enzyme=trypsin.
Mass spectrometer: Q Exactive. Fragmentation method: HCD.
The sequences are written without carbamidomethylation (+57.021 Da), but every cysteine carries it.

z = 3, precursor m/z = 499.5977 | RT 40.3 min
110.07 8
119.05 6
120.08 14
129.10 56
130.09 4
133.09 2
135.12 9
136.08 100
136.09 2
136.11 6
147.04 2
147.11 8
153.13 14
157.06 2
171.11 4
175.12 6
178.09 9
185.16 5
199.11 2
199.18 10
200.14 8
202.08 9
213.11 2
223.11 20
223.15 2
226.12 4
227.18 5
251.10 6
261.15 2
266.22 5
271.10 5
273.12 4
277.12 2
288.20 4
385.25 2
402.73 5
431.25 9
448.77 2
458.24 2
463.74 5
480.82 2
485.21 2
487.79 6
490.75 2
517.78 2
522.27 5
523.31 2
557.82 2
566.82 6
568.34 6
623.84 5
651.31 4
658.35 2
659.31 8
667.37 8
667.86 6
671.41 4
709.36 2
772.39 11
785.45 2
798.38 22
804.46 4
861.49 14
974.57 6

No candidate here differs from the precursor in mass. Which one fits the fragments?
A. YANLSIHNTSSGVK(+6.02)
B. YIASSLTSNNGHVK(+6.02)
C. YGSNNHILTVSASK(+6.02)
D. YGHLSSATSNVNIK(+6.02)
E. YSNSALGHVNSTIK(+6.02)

The answer is E, YSNSALGHVNSTIK(+6.02). Per candidate, the matched b and y ions number 2 for A, 3 for B, 2 for C, 3 for D and 14 for E.

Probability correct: 0.99
Identified fragments: H immonium (110.07), y1-H2O (135.12), Y immonium (136.08), y1-NH3 (136.11), y1 (153.13), internal-LG (171.11), internal-SN (202.08), a2 (223.11), b2 (251.10), y2 (266.22), internal-NSA (273.12), y7++ (402.73), y8++ (431.25), y9++ (487.79), y10++ (523.31), y11-H2O++ (557.82), y11++ (566.82), y5 (568.34), y12++ (623.84), y13-H2O++ (658.35), y13++ (667.37), y7 (804.46), y8 (861.49), y9 (974.57)